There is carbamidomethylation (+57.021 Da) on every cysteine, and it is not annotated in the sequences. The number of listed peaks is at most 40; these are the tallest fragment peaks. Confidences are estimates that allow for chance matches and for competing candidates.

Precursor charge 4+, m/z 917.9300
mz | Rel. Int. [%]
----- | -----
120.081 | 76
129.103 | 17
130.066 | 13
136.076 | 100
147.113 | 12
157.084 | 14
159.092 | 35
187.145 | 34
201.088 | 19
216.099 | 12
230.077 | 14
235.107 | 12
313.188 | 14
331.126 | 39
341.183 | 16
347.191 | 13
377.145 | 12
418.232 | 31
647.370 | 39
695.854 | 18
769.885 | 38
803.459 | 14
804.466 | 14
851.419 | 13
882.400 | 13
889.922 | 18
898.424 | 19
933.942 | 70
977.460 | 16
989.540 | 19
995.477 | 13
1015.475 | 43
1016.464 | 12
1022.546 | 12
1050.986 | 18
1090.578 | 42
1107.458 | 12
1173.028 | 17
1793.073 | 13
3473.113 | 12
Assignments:
* 147.113 = y1 +K
* 347.191 = y3 +AE
* 418.232 = y4 +A
* 647.370 = y6 +TK
* 803.459 = y8 +GV
* 989.540 = y9 +W
* 1090.578 = y10 +T
* 695.854 = y13++ +GNE
* 898.424 = y16++ +EEF
* 933.942 = y17++ +A
* 1015.475 = y18++ +Y
* 1050.986 = y19++ +A
* 1173.028 = y21++ +DE
* 882.400 = b8
* 995.477 = b9 +L
* 129.103 = y1-H2O
* 130.066 = y2-NH3++
* 889.922 = y16-NH3++
* 341.183 = b4-H2O
* 977.460 = b9-H2O
* 201.088 = EA internal
* 230.077 = DN internal
* 235.107 = AY internal
* 377.145 = FDN internal
* 120.081 = F immonium
* 136.076 = Y immonium
* 159.092 = W immonium
* 804.466 = y8 isotope
Proposed sequence: SGTIFDNFLITN(deam)DEAYAEEFGNETWGVTKAAEK
Assignment confidence: 50%
Alternative assignments: SGTIFDNFLITNDEAYAEEFGNETWGVTKAAEK at M+1 (40%)
A deamidated peptide is hard to tell from a heavier isotope of the unmodified one.
Observed mass: 3667.691 Da

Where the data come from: Material from Homo sapiens was analysed. Conditions of this sample: material: peripheral blood mononuclear cells; treatment: inflammatory stimulation plus dexamethasone; extract: cytoplasmic proteins. Proteolysis was carried out with trypsin. Ions fragmented via HCD.